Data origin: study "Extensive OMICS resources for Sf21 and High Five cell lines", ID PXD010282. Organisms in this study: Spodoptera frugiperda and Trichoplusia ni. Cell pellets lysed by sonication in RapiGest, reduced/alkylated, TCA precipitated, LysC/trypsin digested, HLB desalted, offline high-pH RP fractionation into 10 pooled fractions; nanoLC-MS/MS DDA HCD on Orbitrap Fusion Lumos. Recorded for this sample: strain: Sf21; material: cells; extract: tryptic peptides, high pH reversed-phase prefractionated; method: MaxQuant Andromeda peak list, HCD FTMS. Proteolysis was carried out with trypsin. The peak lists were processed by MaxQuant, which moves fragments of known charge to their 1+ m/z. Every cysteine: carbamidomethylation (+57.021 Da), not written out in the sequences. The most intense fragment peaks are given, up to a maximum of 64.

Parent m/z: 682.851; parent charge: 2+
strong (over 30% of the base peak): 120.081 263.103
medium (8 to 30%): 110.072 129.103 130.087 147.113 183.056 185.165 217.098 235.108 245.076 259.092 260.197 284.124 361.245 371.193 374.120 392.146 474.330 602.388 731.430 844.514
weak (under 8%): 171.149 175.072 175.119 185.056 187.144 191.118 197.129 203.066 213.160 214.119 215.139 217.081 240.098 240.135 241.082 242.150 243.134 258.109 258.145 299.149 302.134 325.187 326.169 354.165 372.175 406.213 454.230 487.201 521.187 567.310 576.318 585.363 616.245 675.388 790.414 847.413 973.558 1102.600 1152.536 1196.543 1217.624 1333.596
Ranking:
1. FDEELEQITLK - 0.99
Mods: none
Calculated monoisotopic mass: 1363.6871 Da
Intensity explained: 69%
Cleavages seen: 10 of 10
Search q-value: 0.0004
Species: Spodoptera frugiperda
Precursor neutral mass: 1363.687 Da
Order taken from the database: none
Peak annotations:
147.113  y1
260.197  y2
361.245  y3
474.330  y4
602.388  y5
731.430  y6
844.514  y7
973.558  y8
1102.600  y9
1217.624  y10
263.103  b2
392.146  b3
521.187  b4
129.103  y1-H2O
130.087  y1-NH3
585.363  y5-NH3
235.108  a2
187.144  internal IT-CO
197.129  internal IT-H2O
215.139  internal IT
217.081  internal DE-CO
240.098  internal EQ-H2O
241.082  internal EE-H2O
242.150  internal QI
243.134  internal EL
245.076  internal DE
258.109  internal EQ
259.092  internal EE
354.165  internal EEL-H2O
371.193  internal LEQ
372.175  internal EEL
374.120  internal DEE
487.201  internal DEEL
120.081  F immonium